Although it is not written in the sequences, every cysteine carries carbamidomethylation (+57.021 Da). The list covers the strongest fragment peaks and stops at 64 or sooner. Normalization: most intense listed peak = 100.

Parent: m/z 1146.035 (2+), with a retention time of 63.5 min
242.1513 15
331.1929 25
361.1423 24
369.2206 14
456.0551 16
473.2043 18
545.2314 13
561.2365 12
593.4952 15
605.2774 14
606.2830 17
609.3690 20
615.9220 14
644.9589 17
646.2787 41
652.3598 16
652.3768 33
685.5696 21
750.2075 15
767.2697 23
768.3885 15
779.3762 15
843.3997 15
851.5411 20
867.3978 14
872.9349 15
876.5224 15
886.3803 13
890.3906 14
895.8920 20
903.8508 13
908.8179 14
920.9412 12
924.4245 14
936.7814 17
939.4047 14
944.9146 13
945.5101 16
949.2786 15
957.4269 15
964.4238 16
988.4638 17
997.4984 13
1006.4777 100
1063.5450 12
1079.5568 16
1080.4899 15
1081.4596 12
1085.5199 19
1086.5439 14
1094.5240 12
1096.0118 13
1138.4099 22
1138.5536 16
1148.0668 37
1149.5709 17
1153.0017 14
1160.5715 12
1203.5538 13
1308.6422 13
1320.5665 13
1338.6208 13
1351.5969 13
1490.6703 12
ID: TGTWEAPVDSSTSGLEQDVAQL
Certainty: 0.60
Observed mass: 2290.055 Da
Fragment assignments: 242.1513 is y2-18, 331.1929 is y3, 646.2787 is b6, 939.4047 is b9-18, 957.4269 is b9, 1160.5715 is y11

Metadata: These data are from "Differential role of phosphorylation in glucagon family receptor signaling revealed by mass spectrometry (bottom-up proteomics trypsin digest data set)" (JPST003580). Material from Homo sapiens was analysed. FreeStyle 293-F lysates; anti-FLAG (or streptavidin) enrichment on AssayMap Bravo; reduction, alkylation, trypsin/Lys-C digest; nanoElute C18 80 min gradient on timsTOF Pro, DDA-PASEF and DIA-PASEF; Mascot search and Skyline quantification. Proteins were proteolysed with trypsin.